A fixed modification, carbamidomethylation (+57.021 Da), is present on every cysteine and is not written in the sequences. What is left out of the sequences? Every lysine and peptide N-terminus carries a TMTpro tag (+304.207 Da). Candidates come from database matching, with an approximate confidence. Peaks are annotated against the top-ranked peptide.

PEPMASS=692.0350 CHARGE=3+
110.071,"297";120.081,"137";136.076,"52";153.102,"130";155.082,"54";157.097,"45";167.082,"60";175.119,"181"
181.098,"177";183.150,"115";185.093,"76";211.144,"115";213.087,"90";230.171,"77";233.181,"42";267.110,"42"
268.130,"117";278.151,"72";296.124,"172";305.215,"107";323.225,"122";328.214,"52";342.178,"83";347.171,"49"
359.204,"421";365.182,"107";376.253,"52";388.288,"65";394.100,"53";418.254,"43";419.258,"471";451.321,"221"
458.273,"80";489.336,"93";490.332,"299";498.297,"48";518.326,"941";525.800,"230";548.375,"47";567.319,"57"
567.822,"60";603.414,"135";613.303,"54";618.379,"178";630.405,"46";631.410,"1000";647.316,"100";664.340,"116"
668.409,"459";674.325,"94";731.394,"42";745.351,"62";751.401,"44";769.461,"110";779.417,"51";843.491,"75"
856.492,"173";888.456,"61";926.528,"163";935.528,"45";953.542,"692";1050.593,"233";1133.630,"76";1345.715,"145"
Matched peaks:
ion	m/z
b3	631.410
b2	518.326
y9	953.542
b1	419.258
y6	668.409
y3	359.204
a2	490.332
y10	1050.593
y10++	525.800
y1	175.119
y8	856.492
b6-H3PO4	926.528
y13-H3PO4	1345.715
a3	603.414
internal-IP	211.144
internal-IP-CO	183.150
y7	769.461
whole tag	305.215
internal-PD	213.087
y3-NH3	342.178
y4	458.273
y11-H3PO4	1133.630
internal-PS	185.093
b5	843.491
internal-PS-H2O	167.082
y11-H3PO4++ 13C	567.822
y11-H3PO4++	567.319
internal-PDT[Phospho]	394.100
internal-PS-CO	157.097
y9-H2O	935.528
Call: NVIPDT[Phospho]PPSTPLVPSR, 99%
Mods: phosphorylation on T6 | Elemental formula: C83[13C]7H150N21[15N]2O30P | Precursor mass error: -0.0 ppm | Share of listed intensity explained: 69% | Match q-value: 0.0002 | Source protein: A-kinase anchor protein 11 (AKAP11, Q9UKA4) | Position in protein: 1095-1110 | Measured neutral mass: 2073.083 Da

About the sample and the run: Sample: Homo sapiens. Conditions of this sample: strain: HEC-50B; material: cells; time: 12 days culture; extract: phosphopeptides (Fe-NTA enrichment); mixed conditions: wild type and MAPK14 knockout, 2D monolayer and 3D spheroid; fraction: 3. Digestion: trypsin. Mass spectrometer: Orbitrap Exploris 480. Fragmentation method: HCD.